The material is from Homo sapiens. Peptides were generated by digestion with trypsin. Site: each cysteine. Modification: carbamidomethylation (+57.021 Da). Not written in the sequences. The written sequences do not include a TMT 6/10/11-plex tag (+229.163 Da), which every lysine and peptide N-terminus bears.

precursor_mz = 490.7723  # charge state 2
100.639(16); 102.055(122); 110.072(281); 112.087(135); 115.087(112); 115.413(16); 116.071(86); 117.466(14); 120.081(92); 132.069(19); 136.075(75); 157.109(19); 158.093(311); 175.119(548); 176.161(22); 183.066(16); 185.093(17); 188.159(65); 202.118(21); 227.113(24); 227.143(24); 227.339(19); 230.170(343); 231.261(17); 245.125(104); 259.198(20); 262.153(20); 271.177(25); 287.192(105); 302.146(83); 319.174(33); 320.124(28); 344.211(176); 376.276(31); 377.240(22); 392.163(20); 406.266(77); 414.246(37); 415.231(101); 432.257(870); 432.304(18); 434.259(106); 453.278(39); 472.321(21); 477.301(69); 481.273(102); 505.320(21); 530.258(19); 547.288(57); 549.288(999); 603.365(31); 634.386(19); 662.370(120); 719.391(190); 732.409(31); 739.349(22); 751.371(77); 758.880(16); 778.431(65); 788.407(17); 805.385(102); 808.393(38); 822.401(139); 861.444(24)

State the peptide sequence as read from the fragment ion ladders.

With m/z 490.7723 and charge 2+, the precursor has a neutral mass of 979.530 Da.

The y-ion series, read from the C-terminus, with a start of 19.018 (water plus a proton):
y1 175.119: +156.101 = R
y2 262.153: +87.034 = S
y3 319.174: +57.021 = G
y4 432.257: +113.083 = L/I
y5 547.288: +115.031 = D
From the last y ion up to MH+: 433.25 = tentatively F + G, after taking off the terminal +229.16, order unknown

b ions: N-terminus first, starting mass one proton (1.007):
b1 287.192: +286.185 = G with the terminal +229.16
b2 434.259: +147.067 = F
b3 549.288: +115.029 = D
b4 662.370: +113.082 = L/I
b5 719.391: +57.021 = G
MH+ - H2O - last b ion: 243.14 = tentatively R + S, order unknown

Matched to GFDLGSR, 979.529 Da calc. The ladders do not distinguish L from I.

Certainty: almost certain
Fragment matches:
m/z 549.288: b3
m/z 432.257: y4
m/z 175.119: y1
m/z 230.170: tag ion
m/z 158.093: y1-NH3
m/z 719.391: b5
m/z 112.087: immonium R-NH3
m/z 662.370: b4
m/z 434.259: b2
m/z 287.192: b1
m/z 245.125: y2-NH3
m/z 415.231: y4-NH3
m/z 120.081: immonium F
m/z 302.146: y3-NH3
m/z 406.266: a2
m/z 547.288: y5
m/z 414.246: y4-H2O
m/z 319.174: y3
m/z 259.198: a1
m/z 262.153: y2
m/z 157.109: y1-H2O
m/z 530.258: y5-NH3
m/z 788.407: b6-H2O